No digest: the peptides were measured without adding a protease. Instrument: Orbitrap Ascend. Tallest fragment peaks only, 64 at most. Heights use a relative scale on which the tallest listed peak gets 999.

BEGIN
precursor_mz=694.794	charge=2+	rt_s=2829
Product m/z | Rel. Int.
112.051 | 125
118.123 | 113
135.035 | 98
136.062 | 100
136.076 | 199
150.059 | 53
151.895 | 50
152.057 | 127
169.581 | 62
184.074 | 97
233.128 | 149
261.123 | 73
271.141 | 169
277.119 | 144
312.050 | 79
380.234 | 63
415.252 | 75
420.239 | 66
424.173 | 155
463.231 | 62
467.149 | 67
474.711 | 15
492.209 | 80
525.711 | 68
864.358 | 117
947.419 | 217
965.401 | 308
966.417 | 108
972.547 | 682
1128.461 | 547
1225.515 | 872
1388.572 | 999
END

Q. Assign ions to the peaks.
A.
mz,ion
150.059,y1
864.358,y7
965.401,y8
1128.461,y9
1225.515,y10
261.123,b2
233.128,a2
1388.572,parent
136.076,imm. Y

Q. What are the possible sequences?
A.
1) YPYTARDQDEM 99%

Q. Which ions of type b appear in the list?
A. b2.